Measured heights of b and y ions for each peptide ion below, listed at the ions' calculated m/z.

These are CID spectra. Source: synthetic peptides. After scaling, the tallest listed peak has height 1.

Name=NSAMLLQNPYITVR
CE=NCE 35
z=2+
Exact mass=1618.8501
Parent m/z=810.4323
idx	Peak m/z	int	Ion
1	273.119	0.092	b3
2	274.187	0.039	y2
3	375.235	0.514	y3
4	404.160	0.099	b4
5	488.319	0.140	y4
6	495.772	0.008	y8++
7	517.244	0.214	b5
8	552.314	0.015	y9++
9	608.856	0.014	y10++
10	630.328	0.320	b6
11	651.382	0.058	y5
12	674.376	0.062	y11++
13	709.895	0.059	y12++
14	748.435	0.896	y6
15	753.411	0.020	y13++
16	758.387	0.329	b7
17	862.478	1.000	y7
18	872.429	0.299	b8
19	969.482	0.023	b9
20	990.537	0.892	y8
21	1103.621	0.560	y9
22	1132.546	0.087	b10
23	1216.705	0.257	y10
24	1245.630	0.405	b11
25	1346.677	0.054	b12
26	1347.745	0.107	y11
27	1418.782	0.011	y12
28	1445.746	0.095	b13
29	1505.814	0.001	y13

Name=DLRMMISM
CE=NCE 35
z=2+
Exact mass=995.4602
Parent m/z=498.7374
idx	Peak m/z	int	Ion
1	150.058	0.078	y1
2	229.118	0.024	b2
3	237.090	0.476	y2
4	324.154	0.012	b5++
5	350.174	0.112	y3
6	380.696	0.019	b6++
7	385.219	0.165	b3
8	424.212	0.192	b7++
9	441.224	0.042	y7++
10	481.215	0.224	y4
11	516.260	0.025	b4
12	612.255	0.052	y5
13	647.300	0.200	b5
14	760.384	1.000	b6
15	768.357	0.058	y6
16	847.416	0.323	b7
17	881.441	0.002	y7

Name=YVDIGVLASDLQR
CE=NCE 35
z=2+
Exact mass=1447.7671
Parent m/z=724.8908
idx	Peak m/z	int	Ion
1	263.139	0.061	b2
2	303.178	0.075	y2
3	345.182	0.008	y6++
4	378.166	0.216	b3
5	416.262	0.112	y3
6	451.259	0.003	y8++
7	479.769	0.018	y9++
8	491.250	0.146	b4
9	531.289	0.429	y4
10	536.311	0.020	y10++
11	548.271	0.156	b5
12	593.825	0.092	y11++
13	618.321	0.871	y5
14	643.359	0.033	y12++
15	647.340	0.597	b6
16	689.358	0.982	y6
17	760.424	0.522	b7
18	802.442	1.000	y7
19	831.461	0.587	b8
20	901.510	0.225	y8
21	918.493	0.222	b9
22	958.532	0.754	y9
23	1033.520	0.086	b10
24	1071.616	0.123	y10
25	1146.604	0.074	b11
26	1186.643	0.202	y11
27	1274.663	0.086	b12
28	1285.711	0.007	y12

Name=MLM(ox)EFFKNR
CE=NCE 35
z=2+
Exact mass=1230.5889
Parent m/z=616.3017
idx	Peak m/z	int	Ion
1	175.119	0.023	y1
2	245.132	0.108	b2
3	289.162	0.225	y2
4	356.200	0.050	y5++
5	392.167	0.076	b3
6	417.257	0.258	y3
7	420.722	0.019	y6++
8	494.239	1.000	y7++
9	521.210	0.126	b4
10	529.246	0.105	b8++
11	550.781	0.386	y8++
12	564.325	0.465	y4
13	668.278	0.115	b5
14	711.394	0.507	y5
15	815.347	0.087	b6
16	840.436	0.427	y6
17	943.442	0.044	b7
18	987.472	0.328	y7
19	1057.484	0.101	b8
20	1100.556	0.031	y8

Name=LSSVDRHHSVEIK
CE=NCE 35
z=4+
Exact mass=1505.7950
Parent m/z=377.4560
idx	Peak m/z	int	Ion
1	147.113	0.020	y1
2	195.123	0.002	y3++
3	201.123	0.089	b2
4	238.138	0.001	y6+++
5	260.197	0.186	y2
6	288.155	0.018	b3
7	288.174	0.018	y5++
8	311.495	0.014	b8+++
9	329.680	0.005	b6++
10	335.858	0.045	y8+++
11	340.505	0.040	b9+++
12	356.703	0.086	y6++
13	374.200	0.001	y9+++
14	387.224	0.008	b4
15	389.239	0.017	y3
16	407.223	0.025	y10+++
17	416.542	0.111	b11+++
18	425.233	0.014	y7++
19	436.234	1.000	y11+++
20	488.308	0.028	y4
21	502.251	0.016	b5
22	503.283	0.030	y8++
23	510.254	0.050	b9++
24	559.789	0.018	b10++
25	560.797	0.022	y9++
26	575.340	0.020	y5
27	610.331	0.023	y10++
28	624.310	0.049	b11++
29	653.847	0.001	y11++
30	658.352	0.002	b6
31	680.852	0.001	b12++
32	697.363	0.001	y12++
33	712.399	0.002	y6
34	795.411	0.001	b7

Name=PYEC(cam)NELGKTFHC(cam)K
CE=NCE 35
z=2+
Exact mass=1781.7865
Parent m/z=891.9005
idx	Peak m/z	int	Ion
1	261.123	0.079	b2
2	307.143	0.396	y2
3	390.166	0.247	b3
4	439.221	0.003	y7++
5	444.202	0.359	y3
6	495.763	0.012	y8++
7	546.245	0.070	b9++
8	550.197	0.141	b4
9	560.284	0.019	y9++
10	591.271	0.301	y4
11	617.306	0.029	y10++
12	664.240	0.079	b5
13	692.318	0.829	y5
14	697.321	0.394	y11++
15	738.832	0.300	b12++
16	761.842	0.697	y12++
17	793.282	0.403	b6
18	818.848	0.904	b13++
19	820.413	0.498	y6
20	843.374	0.475	y13++
21	877.435	1.000	y7
22	906.366	0.249	b7
23	963.388	0.062	b8
24	990.519	0.708	y8
25	1091.483	0.415	b9
26	1119.562	0.198	y9
27	1192.530	0.169	b10
28	1233.604	0.257	y10
29	1339.599	0.312	b11
30	1393.635	0.275	y11
31	1476.658	0.487	b12
32	1522.678	0.111	y12
33	1636.688	0.005	b13
34	1685.741	0.006	y13

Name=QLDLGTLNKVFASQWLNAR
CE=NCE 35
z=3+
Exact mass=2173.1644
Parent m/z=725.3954
idx	Peak m/z	int	Ion
1	237.145	0.003	y4++
2	242.150	0.047	b2
3	246.156	0.067	y2
4	330.185	0.022	y5++
5	357.177	0.062	b3
6	360.199	0.313	y3
7	394.214	0.031	y6++
8	437.730	0.062	y7++
9	470.261	0.066	b4
10	473.249	0.581	y8++
11	473.283	0.581	y4
12	492.280	0.067	b9++
13	527.282	0.048	b5
14	541.814	0.120	b10++
15	546.783	0.127	y9++
16	596.317	0.076	y10++
17	615.348	0.109	b11++
18	628.330	0.183	b6
19	659.362	1.000	y5
20	660.365	0.438	y11++
21	694.383	0.318	b13++
22	717.386	0.581	y12++
23	741.414	0.119	b7
24	758.412	0.360	b14++
25	773.928	0.101	y13++
26	787.421	0.201	y6
27	824.452	0.192	y14++
28	851.452	0.204	b15++
29	852.963	0.600	y15++
30	855.457	0.060	b8
31	874.453	0.600	y7
32	907.994	0.396	b16++
33	909.505	0.506	y16++
34	945.490	0.323	y8
35	965.015	0.065	b17++
36	967.018	0.590	y17++
37	983.552	0.104	b9
38	1000.534	0.274	b18++
39	1023.560	0.081	y18++
40	1082.620	0.057	b10
41	1092.558	0.395	y9
42	1191.627	0.055	y10
43	1229.689	0.027	b11
44	1300.726	0.023	b12
45	1387.758	0.007	b13
46	1701.896	0.003	b15